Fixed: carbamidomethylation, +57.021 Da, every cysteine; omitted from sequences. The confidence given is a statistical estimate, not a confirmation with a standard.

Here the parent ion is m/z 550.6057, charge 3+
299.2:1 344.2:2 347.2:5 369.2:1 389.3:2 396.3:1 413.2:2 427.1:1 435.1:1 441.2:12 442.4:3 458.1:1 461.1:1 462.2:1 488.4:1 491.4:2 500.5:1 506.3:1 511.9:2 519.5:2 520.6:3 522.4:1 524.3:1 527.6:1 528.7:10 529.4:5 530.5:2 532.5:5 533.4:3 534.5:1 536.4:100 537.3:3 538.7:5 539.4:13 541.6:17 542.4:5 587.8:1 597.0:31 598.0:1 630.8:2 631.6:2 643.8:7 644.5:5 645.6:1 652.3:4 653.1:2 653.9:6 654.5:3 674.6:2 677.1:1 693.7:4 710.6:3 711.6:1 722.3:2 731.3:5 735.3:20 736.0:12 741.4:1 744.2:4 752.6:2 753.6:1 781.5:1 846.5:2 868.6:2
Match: [Carbamyl]-HYNPNLSYRDVTK
Confidence in the match: 85%
Mods: carbamylation on the N-terminus | Elemental formula: C72H108N22O23 | Monoisotopic mass: 1648.7958 Da | Precursor error: -0.3 ppm | Share of listed intensity explained: 26% | Bond coverage: 4 of 12 | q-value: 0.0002 | Protein: Asparagine synthetase [glutamine-hydrolyzing] 1 (asnB, P54420) | Species: Bacillus subtilis | Residues the ladder does not order: P4-D10, V11-K13
Peaks accounted for:
344.2 → b2
347.2 → y3
441.2 → b3-NH3
442.4 → b3-NH3 isotope
539.4 → y9-H2O++
597.0 → y10++
653.9 → y11++
735.3 → y12++

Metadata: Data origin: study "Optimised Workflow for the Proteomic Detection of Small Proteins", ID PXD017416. Sample species: Bacillus subtilis subsp. subtilis str. 168. The sample was digested using trypsin. These are CID spectra. The fragment scans are low resolution (about ±0.5 m/z).